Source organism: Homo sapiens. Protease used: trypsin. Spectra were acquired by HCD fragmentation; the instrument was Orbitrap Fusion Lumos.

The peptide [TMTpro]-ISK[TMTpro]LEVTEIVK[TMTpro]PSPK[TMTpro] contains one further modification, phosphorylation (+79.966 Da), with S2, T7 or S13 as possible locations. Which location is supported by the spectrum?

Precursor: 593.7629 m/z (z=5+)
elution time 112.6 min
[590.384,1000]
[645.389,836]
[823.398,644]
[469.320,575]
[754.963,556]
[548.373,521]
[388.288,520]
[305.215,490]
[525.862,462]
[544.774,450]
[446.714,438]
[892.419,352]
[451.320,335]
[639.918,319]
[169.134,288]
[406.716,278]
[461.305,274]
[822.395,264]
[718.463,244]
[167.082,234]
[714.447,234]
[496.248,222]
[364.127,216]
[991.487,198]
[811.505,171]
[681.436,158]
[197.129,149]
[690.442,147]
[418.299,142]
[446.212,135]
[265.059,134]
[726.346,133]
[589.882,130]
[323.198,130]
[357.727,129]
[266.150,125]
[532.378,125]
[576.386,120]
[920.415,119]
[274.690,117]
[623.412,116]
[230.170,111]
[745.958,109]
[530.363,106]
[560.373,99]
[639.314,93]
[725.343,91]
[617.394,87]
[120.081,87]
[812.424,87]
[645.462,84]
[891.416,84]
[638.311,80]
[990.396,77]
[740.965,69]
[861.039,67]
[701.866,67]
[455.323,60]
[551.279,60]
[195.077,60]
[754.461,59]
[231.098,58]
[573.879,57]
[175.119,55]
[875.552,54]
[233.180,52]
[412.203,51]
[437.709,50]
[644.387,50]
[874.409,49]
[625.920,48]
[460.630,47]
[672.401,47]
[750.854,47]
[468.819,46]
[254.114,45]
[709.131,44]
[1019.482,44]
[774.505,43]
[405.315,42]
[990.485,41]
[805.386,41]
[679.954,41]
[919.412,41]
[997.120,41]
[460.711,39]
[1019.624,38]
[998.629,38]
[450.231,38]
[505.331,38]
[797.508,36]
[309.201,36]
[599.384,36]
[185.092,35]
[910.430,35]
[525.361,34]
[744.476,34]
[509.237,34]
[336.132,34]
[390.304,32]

[TMTpro]-ISK[TMTpro]LEVTEIVK[TMTpro]PS[Phospho]PK[TMTpro], with S13 as the site. Looking at y4(2+) at 406.716, b11(3+) at 718.463 and b8(2+) at 754.963, the match is with S13, not with T7. Ion(s) b3(2+) at 469.320, b5(2+) at 590.384 and b8(2+) at 754.963: match for S13, no match for S2.

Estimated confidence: 99%
Labelled peaks:
451.320	y1
548.373	y2
274.690	y2(2+)
812.424	y4
406.716	y4(2+)
672.401	y6(2+)
418.299	b1
505.331	b2
469.320	b3(2+)
525.862	b4(2+)
590.384	b5(2+)
639.918	b6(2+)
690.442	b7(2+)
754.963	b8(2+)
811.505	b9(2+)
861.039	b10(2+)
718.463	b11(3+)
530.363	y2-18
617.394	y3-98
309.201	y3-98(2+)
714.447	y4-98
357.727	y4-98(2+)
573.879	y5-98(2+)
623.412	y6-98(2+)
679.954	y7-98(2+)
744.476	y8-98(2+)
681.436	b7-18(2+)
745.958	b8-18(2+)
390.304	a1
645.462	int(IVK[TMTpro])
774.505	int(K[TMTpro]LEV)
305.215	cleaved tag